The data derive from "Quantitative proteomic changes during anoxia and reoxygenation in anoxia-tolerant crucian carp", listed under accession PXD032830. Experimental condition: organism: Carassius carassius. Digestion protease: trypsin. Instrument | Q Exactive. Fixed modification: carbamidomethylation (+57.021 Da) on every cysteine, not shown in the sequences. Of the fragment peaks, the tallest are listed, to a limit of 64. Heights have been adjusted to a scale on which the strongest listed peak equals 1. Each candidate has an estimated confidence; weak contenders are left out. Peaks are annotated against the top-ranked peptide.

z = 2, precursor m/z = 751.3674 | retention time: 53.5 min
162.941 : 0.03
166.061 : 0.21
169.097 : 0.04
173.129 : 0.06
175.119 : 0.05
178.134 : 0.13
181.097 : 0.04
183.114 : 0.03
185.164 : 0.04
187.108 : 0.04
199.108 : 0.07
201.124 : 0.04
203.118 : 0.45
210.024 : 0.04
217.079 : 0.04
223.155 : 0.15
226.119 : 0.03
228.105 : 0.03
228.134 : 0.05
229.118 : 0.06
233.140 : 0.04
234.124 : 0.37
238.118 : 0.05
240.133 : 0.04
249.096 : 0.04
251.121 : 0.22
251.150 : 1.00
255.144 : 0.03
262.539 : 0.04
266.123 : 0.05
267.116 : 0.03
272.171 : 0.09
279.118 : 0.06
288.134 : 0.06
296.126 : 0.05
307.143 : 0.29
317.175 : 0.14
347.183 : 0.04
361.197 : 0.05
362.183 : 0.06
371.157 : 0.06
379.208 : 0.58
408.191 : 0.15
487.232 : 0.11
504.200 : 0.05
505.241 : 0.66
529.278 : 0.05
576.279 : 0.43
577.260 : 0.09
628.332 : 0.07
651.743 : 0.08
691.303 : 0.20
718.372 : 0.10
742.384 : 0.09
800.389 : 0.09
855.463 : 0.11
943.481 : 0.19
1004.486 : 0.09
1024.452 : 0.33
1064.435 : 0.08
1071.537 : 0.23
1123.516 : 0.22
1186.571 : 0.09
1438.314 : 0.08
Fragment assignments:
| m/z | ion |
|---|---|
| 307.14 | y2 +CK |
| 408.19 | y3 +T |
| 505.24 | y4 +P |
| 576.28 | y5 +A |
| 691.30 | y6 +D |
| 1024.45 | y8 +WF |
| 1123.52 | y9 +V |
| 251.15 | b2 +LH |
| 379.21 | b3 +Q |
| 487.23 | y4-H2O |
| 233.14 | b2-H2O |
| 361.20 | b3-H2O |
| 362.18 | b3-NH3 |
| 223.16 | a2 |
| 169.10 | int(AP) |
| 181.10 | int(PT-H2O) |
| 199.11 | int(PT) |
| 228.13 | int(QV) |
| 266.12 | int(HQ) |
Rank 1: LHQVWFDAPTCK
Reliability: 99%
Other possibilities: none in contention
Modified residues: only the fixed ones; Theoretical neutral mass: 1500.7184 Da; Mass error: +1.2 ppm; Matched intensity: 53%; Bonds covered: 8 of 11; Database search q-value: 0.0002; Order not shown by the fragments: L1-H2, W5-F6, C11-K12